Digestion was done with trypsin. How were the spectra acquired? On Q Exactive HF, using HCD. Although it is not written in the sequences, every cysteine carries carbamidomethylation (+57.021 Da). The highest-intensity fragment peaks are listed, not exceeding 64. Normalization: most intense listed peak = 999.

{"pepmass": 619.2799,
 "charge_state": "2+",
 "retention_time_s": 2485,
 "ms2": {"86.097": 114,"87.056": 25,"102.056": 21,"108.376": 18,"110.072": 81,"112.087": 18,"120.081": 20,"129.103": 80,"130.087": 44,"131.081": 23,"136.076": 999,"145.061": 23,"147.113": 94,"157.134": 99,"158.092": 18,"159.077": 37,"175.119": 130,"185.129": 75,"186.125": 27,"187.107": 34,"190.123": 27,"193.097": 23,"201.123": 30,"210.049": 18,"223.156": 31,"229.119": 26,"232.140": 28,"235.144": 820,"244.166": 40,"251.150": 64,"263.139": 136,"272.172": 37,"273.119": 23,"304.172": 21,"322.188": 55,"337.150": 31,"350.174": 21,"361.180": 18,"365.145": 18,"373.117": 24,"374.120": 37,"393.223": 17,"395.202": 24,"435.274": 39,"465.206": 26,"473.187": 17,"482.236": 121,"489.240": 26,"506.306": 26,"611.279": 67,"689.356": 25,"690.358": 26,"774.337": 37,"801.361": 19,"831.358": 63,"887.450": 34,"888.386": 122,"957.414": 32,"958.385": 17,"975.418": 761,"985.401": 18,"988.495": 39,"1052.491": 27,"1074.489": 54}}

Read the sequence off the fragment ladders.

The neutral mass calculated from the precursor m/z 619.2799 and charge 2+ is 1236.545 Da.

y series, C-terminal residue first, counted from water plus a proton (19.018):
y1 175.119: +156.101 = R
y3 395.202: +220.083 = possibly G + Y
y4 482.236: +87.034 = S
y5 611.279: +129.043 = E
y6 774.337: +163.058 = Y
y7 831.358: +57.021 = G
y8 888.386: +57.028 = G
y9 975.418: +87.032 = S
y10 1074.489: +99.071 = V
Step from the final y ion to the whole peptide (MH+): 163.06 = Y

Series: b; read from: N-terminus; start: a proton (1.007):
b2 263.139: +262.132 = possibly V + Y
b3 350.174: +87.035 = S

Together the steps give YVSGGYES[220.083 Da]R, with each open stretch written as its mass.

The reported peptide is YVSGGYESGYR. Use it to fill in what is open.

Gap 220.083 -> GY (220.085)
Calculated mass 1236.541 Da; observed 1236.545 Da.

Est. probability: 99%
Peak labels: y1 (175.119), y3 (395.202), y4 (482.236), y5 (611.279), y6 (774.337), y7 (831.358), y8 (888.386), y9 (975.418), y10 (1074.489), b2 (263.139), b3 (350.174), y1-NH3 (158.092), y4-NH3 (465.206), y9-H2O (957.414), y9-NH3 (958.385), a2 (235.144), int SG (145.061), int VS (187.107), int SGGY (365.145), imm(E) (102.056), imm(R-NH3) (112.087), imm(Y) (136.076)